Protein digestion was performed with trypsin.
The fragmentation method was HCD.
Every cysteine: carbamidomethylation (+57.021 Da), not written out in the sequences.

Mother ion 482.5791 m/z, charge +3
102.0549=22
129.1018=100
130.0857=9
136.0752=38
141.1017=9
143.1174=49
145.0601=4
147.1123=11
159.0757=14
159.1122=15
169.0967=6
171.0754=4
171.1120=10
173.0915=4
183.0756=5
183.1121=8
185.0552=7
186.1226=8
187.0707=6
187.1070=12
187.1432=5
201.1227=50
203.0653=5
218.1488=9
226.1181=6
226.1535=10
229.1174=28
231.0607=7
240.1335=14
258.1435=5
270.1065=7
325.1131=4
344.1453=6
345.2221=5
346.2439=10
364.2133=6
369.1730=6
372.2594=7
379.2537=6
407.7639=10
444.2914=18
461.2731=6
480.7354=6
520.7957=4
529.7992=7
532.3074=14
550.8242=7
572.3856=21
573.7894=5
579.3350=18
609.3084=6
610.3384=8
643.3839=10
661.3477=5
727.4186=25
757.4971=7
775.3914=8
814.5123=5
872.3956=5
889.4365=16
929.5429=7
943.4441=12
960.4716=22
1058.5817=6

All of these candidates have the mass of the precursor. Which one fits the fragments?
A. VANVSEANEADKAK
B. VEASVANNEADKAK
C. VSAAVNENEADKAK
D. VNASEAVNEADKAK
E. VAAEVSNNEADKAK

Answer: B

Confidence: near certain
Fragment annotation:
  102.05 imm E
  129.10 y1-H2O
  130.09 y1-NH3
  147.11 y1
  201.12 a2
  218.15 y2
  229.12 b2
  258.14 y5-NH3++
  346.24 y3
  369.17 b4-H2O
  461.27 y4
  480.74 y9++
  532.31 y5
  573.79 y11++
  609.31 y12++
  661.35 y6
  775.39 y7
  889.44 y8
  943.44 y9-NH3
  960.47 y9